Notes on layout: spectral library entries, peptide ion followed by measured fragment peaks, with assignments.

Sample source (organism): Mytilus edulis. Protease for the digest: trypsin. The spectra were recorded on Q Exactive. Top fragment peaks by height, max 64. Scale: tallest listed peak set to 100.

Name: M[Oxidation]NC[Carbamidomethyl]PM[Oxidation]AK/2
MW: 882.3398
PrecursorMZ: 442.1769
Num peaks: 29
61.577 9
67.387 8
67.716 10
69.195 9
69.795 11
69.799 10
70.065 10 imm(P)
72.081 23
72.365 8
74.061 38
84.081 52 imm(K-17)
101.071 13
114.091 21
129.102 72 y1-18
130.086 16 y1-17
130.341 11
133.043 10 imm(C(cam))
147.113 39 y1
181.061 13
198.086 16 b2-64
218.150 18 y2
373.582 10
398.238 57 y4-64
401.667 15
410.177 15 prec-64^2
462.237 100 y4
468.640 12
622.269 24 y5
886.789 12
Assignment confidence: confident

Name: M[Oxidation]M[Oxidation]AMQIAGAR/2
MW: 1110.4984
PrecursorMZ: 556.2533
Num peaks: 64
84.045 22 imm(Q-17)
84.081 100
86.097 41 imm(L/I)
87.055 6
101.071 14 imm(Q)
102.055 18
110.071 31
112.087 4 imm(R-17)
115.086 10
120.080 60
129.102 90
130.086 19
136.076 18
139.086 5
143.117 6
145.097 4
147.112 21
155.081 5
158.091 13 y1-17
167.081 11
169.133 6
173.128 25
175.118 29 y1
181.096 4
183.075 4
193.060 4
197.127 4
199.106 5
201.122 17
203.084 21
214.052 10
219.148 35
226.117 4
227.102 5
231.077 11 b2-64
240.133 4
246.154 4 y2
247.144 25
272.172 23
288.201 4
295.076 13 b2
302.114 11 b3-64
305.159 5
318.180 10
351.201 6
366.111 5 b3
374.211 13 y4
433.714 13
487.295 15 y5
492.253 5
524.764 5
607.303 10
615.363 20 y6
678.345 12
684.336 4
693.352 14
746.396 28 y7
747.390 9
817.438 40 y8
818.427 10
824.327 4
863.452 15
864.456 21
982.485 6
Assignment confidence: fairly confident

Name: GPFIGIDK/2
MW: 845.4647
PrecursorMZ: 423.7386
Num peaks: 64
69.070 3
70.065 68 imm(P)
72.081 15
84.045 4
84.081 19 imm(K-17)
86.097 60 imm(L/I)
88.039 1 imm(D)
101.107 3 imm(K)
102.055 3
110.071 3
120.081 100 imm(F)
127.086 58 a2
129.102 28 y1-18
130.086 12 y1-17
136.075 4
143.117 6 IG-28 internal
147.112 23 y1
155.081 48 b2
165.102 17
169.133 2
171.112 5 IG internal
171.148 3
175.118 5
183.112 2
199.179 3
200.138 3
201.122 4
212.102 11
215.138 7
217.134 11
226.117 3
233.164 10 FI-28 internal
242.079 2
243.133 3
244.128 5 y2-18
248.159 3
259.108 6
260.195 5
261.159 6 FI internal
262.139 33 y2
274.153 3 a3
276.133 12
286.138 3 GID internal
297.193 2
302.148 13 b3
311.170 3
318.180 11 FIG internal
325.187 6
361.243 3
374.234 2
375.225 4 y3
395.230 5 y7^2
399.223 3 IGID internal
403.267 3
432.244 32 y4
471.292 23
545.328 19 y5
570.359 11
571.344 8
605.366 4
620.281 4
647.312 3
681.390 3
692.395 18 y6
Assignment confidence: confident

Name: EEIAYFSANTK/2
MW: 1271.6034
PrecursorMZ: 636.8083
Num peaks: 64
91.054 8
101.071 14
102.055 21 a1
110.071 39
120.080 100 imm(F)
129.065 8
129.102 92 y1-18
130.086 15 y1-17
136.075 59 imm(Y)
138.054 8
143.117 10
147.112 33 y1
157.133 9 IA-28 internal
159.091 8
169.133 7
171.112 8
173.128 42
175.119 26
185.128 9 IA internal
187.143 10
195.076 9
197.128 9
199.180 9
201.123 31
207.112 10 AY-28 internal
213.086 12
215.138 21
231.096 24 a2
235.106 8 AY internal
240.133 9
241.082 21 b2-18
246.180 10
248.160 10 y2
249.159 9
259.091 46 b2
261.155 9
267.148 40
295.143 23
326.171 14
345.175 9 y3-17
354.165 33 b3-18
362.205 13 y3
372.175 12 b3
377.188 8
392.180 13
425.204 18 b4-18
433.239 11 y4
520.272 25 y5
585.243 8
667.340 44 y6
698.327 10
781.359 11
804.402 8
830.402 43 y7
864.381 8
865.381 11
878.451 13
880.425 8
883.439 9
901.438 39 y8
977.517 9
1009.466 8
1014.518 12 y9
1047.520 9
Assignment confidence: confident

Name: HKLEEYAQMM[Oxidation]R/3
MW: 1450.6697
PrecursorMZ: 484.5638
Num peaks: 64
101.071 9 imm(Q)
102.055 12 imm(E)
110.071 46 imm(H)
119.049 7
120.080 10
129.066 7
129.102 18
130.050 7
136.076 100 imm(Y)
136.086 4
147.112 7
155.092 7
158.092 4 y1-17
167.081 3
173.128 6
175.119 24 y1
183.076 6
200.102 7 AQ internal
207.113 6
241.129 8
247.106 8
248.150 9 b2-18
249.160 6
250.618 7
258.155 10 y2-64
266.160 14 b2
299.672 6
305.178 6
309.130 3
313.668 8
319.167 3 b5^2
322.154 8 y2
332.173 3
361.233 9 b3-18
377.192 9
377.696 13
378.191 23
384.209 4
386.703 29
389.196 33 y3-64
400.697 6 b6^2
413.710 3
422.221 8
453.195 27 y3
472.267 4
490.274 8 b4-18
499.243 9
500.224 26
508.287 9 b4
517.255 63 y4-64
553.256 4
564.227 10 y4-17
571.268 9
581.253 28 y4
588.291 52 y5-64
619.325 3 b5-18
637.331 16 b5
652.285 20 y5
663.340 3
691.361 12
708.361 8
725.379 8
751.357 11 y6-64
854.412 3 b7-17
Assignment confidence: fairly confident
Competing matches: HKLEEYAQM[Oxidation]MR (doubtful)

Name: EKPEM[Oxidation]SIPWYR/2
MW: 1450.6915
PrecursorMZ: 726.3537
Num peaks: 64
101.071 5
102.055 9 a1
104.053 4 imm(M)
110.071 18
120.081 23
127.086 5
129.102 100
130.086 6
131.081 15
133.042 5
136.075 28 imm(Y)
141.065 5
141.102 5
147.112 14
159.076 25
159.090 6 imm(W)
173.129 5
175.119 27 y1
185.054 4
185.092 6
187.071 16
187.109 4
197.128 4
199.107 18
201.123 6
213.087 4
222.122 6
226.154 4
227.102 21
240.096 4
240.135 32 b2-18
258.142 7 b2
270.105 6
274.103 9
325.381 4
332.159 4
343.124 6
374.136 9 PEM[Oxidation] internal
387.190 6
443.158 6
492.243 4
534.257 7
556.239 8
565.785 6 y9-64^2
597.784 29 y9^2
604.288 7 y4-17
621.313 84 y4
734.397 6 y5
762.353 5
773.803 5
821.422 25 y6
904.461 23 y7-64
905.448 18
968.459 23 y7
976.469 15
977.463 17
987.496 5
1033.502 14 y8-64
1034.493 15
1097.500 9 y8
1130.562 55 y9-64
1174.582 4
1177.576 5
1194.560 26 y9
Assignment confidence: confident